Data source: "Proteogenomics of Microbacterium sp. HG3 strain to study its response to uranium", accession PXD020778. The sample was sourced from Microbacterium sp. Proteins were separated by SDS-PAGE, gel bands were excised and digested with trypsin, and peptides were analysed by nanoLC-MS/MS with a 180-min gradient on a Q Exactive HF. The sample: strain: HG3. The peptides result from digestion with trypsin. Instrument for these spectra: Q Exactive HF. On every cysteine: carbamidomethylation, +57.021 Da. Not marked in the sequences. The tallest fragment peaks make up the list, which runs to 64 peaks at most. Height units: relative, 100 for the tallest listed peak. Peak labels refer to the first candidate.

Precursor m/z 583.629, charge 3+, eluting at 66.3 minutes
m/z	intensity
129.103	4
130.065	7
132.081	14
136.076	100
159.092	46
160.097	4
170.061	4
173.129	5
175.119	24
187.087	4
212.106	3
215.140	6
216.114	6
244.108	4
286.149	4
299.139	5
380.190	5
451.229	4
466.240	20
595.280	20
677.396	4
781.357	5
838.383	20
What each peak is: y1 175.119 | y3 466.240 | y4 595.280 | y5 781.357 | y6 838.383 | b3 380.190 | b6 677.396 | y2-NH3 286.149 | a2 215.140 | int GW-CO 216.114 | int GW 244.108 | int EHLA 451.229 | immonium Y 136.076 | immonium W 159.092 | immonium W 13C 160.097
Likeliest peptide: LEHLALAYGWEYQR
Probability correct: 0.99
Elemental formula: C82H117N21O22 | Calculated mass: 1747.8682 Da | Share of listed intensity explained: 86% | Backbone bonds with an ion: 7 of 13 | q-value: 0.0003 | Neutral mass: 1747.865 Da | Order not fixed by the main ion series: L1-H3, L4-L6, A7-Y8, Y12-Q13